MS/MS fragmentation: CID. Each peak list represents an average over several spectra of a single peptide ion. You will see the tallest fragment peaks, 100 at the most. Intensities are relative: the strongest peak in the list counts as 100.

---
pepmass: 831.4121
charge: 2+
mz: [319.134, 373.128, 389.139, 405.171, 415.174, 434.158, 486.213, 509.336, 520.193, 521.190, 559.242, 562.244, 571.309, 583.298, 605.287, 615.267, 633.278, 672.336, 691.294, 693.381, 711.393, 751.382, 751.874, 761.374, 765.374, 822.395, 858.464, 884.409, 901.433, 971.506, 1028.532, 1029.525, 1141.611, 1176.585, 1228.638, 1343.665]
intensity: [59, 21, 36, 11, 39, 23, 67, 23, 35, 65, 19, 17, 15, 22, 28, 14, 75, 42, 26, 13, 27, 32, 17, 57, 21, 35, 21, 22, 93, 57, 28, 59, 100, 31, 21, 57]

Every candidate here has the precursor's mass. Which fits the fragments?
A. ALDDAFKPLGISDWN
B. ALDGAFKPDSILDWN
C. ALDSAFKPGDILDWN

A fits best.

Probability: 99%
Fragment annotation:
319.13  y2
434.16  y3
521.19  y4
691.29  y6
901.43  y8
1029.53  y9
1176.59  y10
415.17  b4
486.21  b5
633.28  b6
761.37  b7
971.51  b9
1028.53  b10
1141.61  b11
571.31  b11^2+
1228.64  b12
1343.67  b13
672.34  b13^2+
765.37  b14^2+
884.41  y8-NH3
615.27  b6-H2O
605.29  a6
822.40  precursor-H2O^2+
389.14  int. SDW
583.30  int. PLGISD